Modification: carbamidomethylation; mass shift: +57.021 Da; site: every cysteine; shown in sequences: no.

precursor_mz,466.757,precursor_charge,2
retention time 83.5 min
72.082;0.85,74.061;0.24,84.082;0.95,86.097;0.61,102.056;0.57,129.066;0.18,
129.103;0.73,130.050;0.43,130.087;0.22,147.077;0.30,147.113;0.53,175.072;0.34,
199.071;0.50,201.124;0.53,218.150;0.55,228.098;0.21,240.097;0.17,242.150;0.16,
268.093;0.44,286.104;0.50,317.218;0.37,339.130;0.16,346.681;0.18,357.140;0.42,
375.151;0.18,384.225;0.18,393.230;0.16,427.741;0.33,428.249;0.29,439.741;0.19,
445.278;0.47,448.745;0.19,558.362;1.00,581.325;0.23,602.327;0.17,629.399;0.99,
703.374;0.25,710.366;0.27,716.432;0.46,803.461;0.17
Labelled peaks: y1 (147.113); y2 (218.150); y3 (317.218); y4 (445.278); y5 (558.362); y6 (629.399); y7 (716.432); y8 (803.461); b1 (130.050); b4 (375.151); y1-H2O (129.103); y1-NH3 (130.087); y2-NH3 (201.124); y4-NH3 (428.249); y8-H2O++ (393.230); b2-H2O (199.071); b3-H2O (286.104); b4-H2O (357.140); a1 (102.056); internal SS-CO (147.077); internal SS (175.072); internal IQ (242.150); immonium V (72.082); immonium K-NH3 (84.082); immonium L/I (86.097)
Putative peptide: [+42.0106]-SSSAIQVAK
Probability correct: 99%
Modifications: acetylation on the N-terminus
Molecular formula: C39H69N11O15
Calculated monoisotopic mass: 931.4975 Da
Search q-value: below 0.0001
Precursor neutral mass: 931.499 Da
Order not shown by the fragments: none

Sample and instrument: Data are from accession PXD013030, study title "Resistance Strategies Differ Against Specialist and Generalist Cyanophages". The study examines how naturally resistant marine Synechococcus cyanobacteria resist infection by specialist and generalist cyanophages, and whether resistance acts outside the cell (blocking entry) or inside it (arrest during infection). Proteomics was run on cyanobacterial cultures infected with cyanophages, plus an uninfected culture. Sample details: organism: Synechococcus; treatment: cyanophage infection. Cleaved with trypsin. Instrument: Q Exactive (fragmentation by HCD).